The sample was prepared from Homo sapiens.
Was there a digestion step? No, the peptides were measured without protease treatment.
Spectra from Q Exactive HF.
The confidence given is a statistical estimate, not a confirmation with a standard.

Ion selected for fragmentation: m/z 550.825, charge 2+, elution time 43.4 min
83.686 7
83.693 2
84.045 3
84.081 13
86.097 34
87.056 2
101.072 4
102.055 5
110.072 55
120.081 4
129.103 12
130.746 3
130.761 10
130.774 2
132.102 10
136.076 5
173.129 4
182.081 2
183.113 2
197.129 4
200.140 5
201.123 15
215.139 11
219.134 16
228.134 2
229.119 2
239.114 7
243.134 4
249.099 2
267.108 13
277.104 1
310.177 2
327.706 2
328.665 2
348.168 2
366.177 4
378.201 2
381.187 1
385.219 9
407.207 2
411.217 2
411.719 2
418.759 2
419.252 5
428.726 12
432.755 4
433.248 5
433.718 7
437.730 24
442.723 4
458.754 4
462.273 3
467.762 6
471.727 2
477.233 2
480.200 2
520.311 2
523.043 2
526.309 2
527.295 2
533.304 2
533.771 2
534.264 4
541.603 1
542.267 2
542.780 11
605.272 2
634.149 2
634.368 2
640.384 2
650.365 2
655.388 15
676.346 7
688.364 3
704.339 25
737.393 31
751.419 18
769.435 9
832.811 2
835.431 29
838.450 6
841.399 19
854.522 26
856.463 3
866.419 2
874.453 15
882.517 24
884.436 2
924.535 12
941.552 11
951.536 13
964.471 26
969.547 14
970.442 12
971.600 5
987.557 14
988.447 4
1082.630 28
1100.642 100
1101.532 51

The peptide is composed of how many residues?
9 residues in total.

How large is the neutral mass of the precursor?
1099.635 Da, the result of (m/z minus 1.00728) times 2.

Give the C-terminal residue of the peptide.
Leucine or isoleucine (L/I)

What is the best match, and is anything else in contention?
EIRQKNLSL
Confidence: 0.99
Lower-ranked matches: n/a

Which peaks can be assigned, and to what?
ion	m/z
imm E-H2O	84.045
imm K-NH3	84.081
imm L/I	86.097
imm N	87.056
imm Q	101.072
a1	102.055
y1	132.102
y2-H2O	201.123
a2	215.139
y2	219.134
b2	243.134
b6++	385.219
b7-H2O++	432.755
b7-NH3++	433.248
b4	527.295
b5	655.388
b6-H2O	751.419
b6	769.435
a7	854.522
b7	882.517
a8	941.552
b8-H2O	951.536
b8	969.547
y8	971.600
precursor	1100.642
Likely also present: HEFSREPSL (2+, m/z 551.27): b2 267.108, y6 688.364, y7 835.431, y8 964.471, b8 970.442